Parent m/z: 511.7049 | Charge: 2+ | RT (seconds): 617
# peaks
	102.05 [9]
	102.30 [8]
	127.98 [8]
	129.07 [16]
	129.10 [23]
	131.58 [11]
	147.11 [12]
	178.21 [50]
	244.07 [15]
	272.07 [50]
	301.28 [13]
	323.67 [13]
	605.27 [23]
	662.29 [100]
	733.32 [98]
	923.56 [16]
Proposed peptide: EC[+57.0215]AGGC[+57.0215]SGPK, strong, 90%
Modifications: carbamidomethylation on C2 and carbamidomethylation on C6
Molecular formula: C38H63N13O16S2
Theoretical neutral mass: 1021.3957 Da
Precursor mass error: -0.5 ppm
Cleavages seen: 4 of 9
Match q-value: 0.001
Measured neutral mass: 1021.395 Da
Stretches of unproven order: E1-C2, G5-P9
Peak annotations: 102.05 a(1), 129.07 int(AG), 129.10 y(1)-H2O, 147.11 y(1), 272.07 b(2)-H2O, 605.27 y(6), 662.29 y(7), 733.32 y(8)

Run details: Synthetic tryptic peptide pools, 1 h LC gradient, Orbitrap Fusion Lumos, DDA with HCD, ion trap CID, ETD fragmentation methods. Conditions of this sample: run type: standard; material: synthetic tryptic peptide pool. MS/MS fragmentation: HCD. The peptides are synthetic standards.